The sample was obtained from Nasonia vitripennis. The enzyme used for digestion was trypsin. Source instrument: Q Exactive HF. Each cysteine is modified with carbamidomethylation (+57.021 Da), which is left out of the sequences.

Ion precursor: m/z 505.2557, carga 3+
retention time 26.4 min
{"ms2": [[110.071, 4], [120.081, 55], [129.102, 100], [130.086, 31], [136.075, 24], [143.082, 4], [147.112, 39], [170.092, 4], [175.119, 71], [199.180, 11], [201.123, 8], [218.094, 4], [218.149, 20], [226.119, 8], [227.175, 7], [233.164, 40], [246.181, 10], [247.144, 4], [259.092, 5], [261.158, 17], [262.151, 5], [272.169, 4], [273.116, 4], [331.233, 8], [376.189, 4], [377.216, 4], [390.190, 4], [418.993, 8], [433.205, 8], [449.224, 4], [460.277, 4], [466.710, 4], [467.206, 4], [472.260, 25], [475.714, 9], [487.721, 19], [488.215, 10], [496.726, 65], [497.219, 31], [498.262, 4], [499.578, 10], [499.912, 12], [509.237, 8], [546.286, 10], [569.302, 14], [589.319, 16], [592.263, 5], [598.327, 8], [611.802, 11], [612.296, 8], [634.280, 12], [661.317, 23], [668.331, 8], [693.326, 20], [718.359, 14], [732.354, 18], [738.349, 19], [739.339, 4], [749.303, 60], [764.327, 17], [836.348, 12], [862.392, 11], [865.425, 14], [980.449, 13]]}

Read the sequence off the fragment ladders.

Precursor (3+) at m/z 505.2557: neutral mass 1512.745 Da.

y ions: C-terminus first, starting mass water plus a proton (19.018):
y1 147.112: +128.094 = K
y2 218.149: +71.037 = A
y3 331.233: +113.084 = L/I
y4 460.277: +129.044 = E
y5 589.319: +129.042 = E
y6 718.359: +129.040 = E
y7 865.425: +147.066 = F
y8 980.449: +115.024 = D
From: last y ion; to: whole peptide (MH+); difference: 533.30 = a gap (residues unknown)

Together the steps give [gap 533.30]DFEEELAK, with each open stretch written as its mass. L = Leu or Ile.

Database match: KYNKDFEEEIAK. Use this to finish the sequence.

533.30 = KYNK (calculated 533.296)
Its calculated mass is 1512.746 Da, and the precursor gives 1512.745.

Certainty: 0.99
Matched peaks: imm. F at 120.081; y1-H2O at 129.102; y1-NH3 at 130.086; imm. Y at 136.075; y1 at 147.112; y2-NH3 at 201.123; y2 at 218.149; y3 at 331.233; b6-NH3²⁺ at 390.190; y4 at 460.277; parent-NH3³⁺ at 499.578; parent-NH3³⁺+i at 499.912; y5 at 589.319; b9²⁺ at 592.263; y10²⁺ at 611.802; y11²⁺ at 693.326; y6 at 718.359; y7 at 865.425; y8 at 980.449
Apparently also in the isolation window: TKHEATIADLEER/3 at m/z 504.93, with y1 at 175.119; y3 at 433.205; y4 at 546.286; y5 at 661.317; b6 at 668.331; y6 at 732.354